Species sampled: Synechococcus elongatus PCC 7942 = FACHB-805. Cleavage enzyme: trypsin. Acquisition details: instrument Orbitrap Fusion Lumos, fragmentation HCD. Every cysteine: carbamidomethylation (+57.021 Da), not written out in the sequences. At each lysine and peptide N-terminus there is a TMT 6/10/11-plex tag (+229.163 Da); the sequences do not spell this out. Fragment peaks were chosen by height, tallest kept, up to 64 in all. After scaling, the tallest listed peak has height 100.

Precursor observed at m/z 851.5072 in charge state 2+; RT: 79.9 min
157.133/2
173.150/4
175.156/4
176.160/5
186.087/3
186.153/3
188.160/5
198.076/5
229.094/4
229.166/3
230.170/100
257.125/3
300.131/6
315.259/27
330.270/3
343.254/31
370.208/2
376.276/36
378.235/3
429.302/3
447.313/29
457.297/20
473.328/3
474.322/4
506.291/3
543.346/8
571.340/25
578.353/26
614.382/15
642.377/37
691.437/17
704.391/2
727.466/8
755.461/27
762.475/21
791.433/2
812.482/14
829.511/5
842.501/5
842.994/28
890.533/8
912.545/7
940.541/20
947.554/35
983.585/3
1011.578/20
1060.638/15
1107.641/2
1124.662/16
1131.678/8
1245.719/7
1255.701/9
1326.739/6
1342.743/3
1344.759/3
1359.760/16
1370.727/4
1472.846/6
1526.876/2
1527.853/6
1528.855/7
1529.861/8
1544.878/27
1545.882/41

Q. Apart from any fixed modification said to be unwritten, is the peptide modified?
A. No, there is none to report.

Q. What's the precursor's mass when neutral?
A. M = (m/z − 1.00728) × 2 = 1701.000 Da.

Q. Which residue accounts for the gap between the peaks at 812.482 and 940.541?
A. Taking the difference yields 128.059, in agreement with glutamine (Q), residue mass 128.059.

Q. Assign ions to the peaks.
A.
| m/z | ion |
|---|---|
| 376.276 | y1 +K |
| 447.313 | y2 +A |
| 578.353 | y3 +M |
| 691.437 | y4 +L |
| 762.475 | y5 +A |
| 890.533 | y6 +Q |
| 947.554 | y7 +G |
| 1060.638 | y8 +L |
| 1131.678 | y9 +A |
| 1245.719 | y10 +N |
| 1359.760 | y11 +N |
| 343.254 | b1 +I |
| 457.297 | b2 +N |
| 571.340 | b3 +N |
| 642.377 | b4 +A |
| 755.461 | b5 +L |
| 812.482 | b6 +G |
| 940.541 | b7 +Q |
| 1011.578 | b8 +A |
| 1124.662 | b9 +L |
| 1255.701 | b10 +M |
| 1326.739 | b11 +A |
| 1342.743 | y11-NH3 |
| 1107.641 | b9-NH3 |
| 315.259 | a1 |
| 429.302 | a2 |
| 543.346 | a3 |
| 614.382 | a4 |
| 727.466 | a5 |
| 912.545 | a7 |
| 983.585 | a8 |
| 842.501 | prec-H2O^2+ |
| 842.994 | prec-NH3^2+ |
| 186.087 | int(NA) |
| 229.094 | int(NN) |
| 257.125 | int(GQA) |
| 300.131 | int(NNA) |
| 370.208 | int(ALGQ) |
| 230.170 | whole tag |

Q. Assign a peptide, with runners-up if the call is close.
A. INNALGQALMAK [secure, 99%]